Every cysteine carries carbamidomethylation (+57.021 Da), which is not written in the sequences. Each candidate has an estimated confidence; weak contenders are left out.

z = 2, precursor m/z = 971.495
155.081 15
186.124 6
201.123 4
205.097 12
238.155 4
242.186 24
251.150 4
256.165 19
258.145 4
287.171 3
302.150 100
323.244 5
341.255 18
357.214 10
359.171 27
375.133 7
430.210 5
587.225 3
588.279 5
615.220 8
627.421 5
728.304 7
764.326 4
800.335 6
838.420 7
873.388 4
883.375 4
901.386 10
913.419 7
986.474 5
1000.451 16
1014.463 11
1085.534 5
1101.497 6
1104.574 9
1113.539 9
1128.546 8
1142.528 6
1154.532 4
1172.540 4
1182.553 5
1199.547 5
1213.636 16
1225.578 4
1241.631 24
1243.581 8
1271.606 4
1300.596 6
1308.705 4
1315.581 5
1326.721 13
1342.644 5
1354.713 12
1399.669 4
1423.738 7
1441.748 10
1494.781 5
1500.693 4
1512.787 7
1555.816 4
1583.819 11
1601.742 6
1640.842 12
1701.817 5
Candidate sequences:
  IKVTGKCTTDHISAAGPW | 99%
PTMs: only the fixed ones
Theoretical neutral mass: 1940.9778 Da
Bond coverage: 12 of 17
Precursor neutral mass: 1940.975 Da
Marked peaks:
int(GP)	155.081
int(GK)	186.124
int(VT)	201.123
y1	205.097
b2	242.186
int(HI)	251.150
int(VTG)	258.145
int(TGK)	287.171
y2	302.150
b3-18	323.244
b3	341.255
y3	359.171
y4	430.210
y6	588.279
b6	627.421
y8	838.420
b10	1104.574
a11	1213.636
b11	1241.631
y12	1315.581
a12	1326.721
b12	1354.713
b13-18	1423.738
b13	1441.748
b14-18	1494.781
y14	1500.693
b14	1512.787
b15	1583.819
y15	1601.742
b16	1640.842

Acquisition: The specimen is from Caenorhabditis elegans. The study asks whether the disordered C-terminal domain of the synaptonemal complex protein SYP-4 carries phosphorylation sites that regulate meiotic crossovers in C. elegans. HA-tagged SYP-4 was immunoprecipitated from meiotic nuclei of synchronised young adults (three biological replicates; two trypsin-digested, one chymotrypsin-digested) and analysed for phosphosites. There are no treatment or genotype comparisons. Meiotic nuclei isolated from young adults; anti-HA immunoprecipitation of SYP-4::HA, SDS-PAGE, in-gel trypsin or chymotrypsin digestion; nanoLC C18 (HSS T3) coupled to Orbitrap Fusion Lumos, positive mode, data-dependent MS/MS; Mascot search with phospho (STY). Sample details: strain: syp-4::ha(ie29); gfp::cosa-1(meIs8); genotype: HA-tagged SYP-4, GFP-tagged COSA-1; material: meiotic nuclei from germline; time: young adult (48 hours after L1); medium: peptone-enriched nematode growth medium with E. coli OP50; treatment: bait: anti-HA antibody (SYP-4::HA); extract: anti-HA immunoprecipitation, in-gel digestion. Digest: chymotrypsin.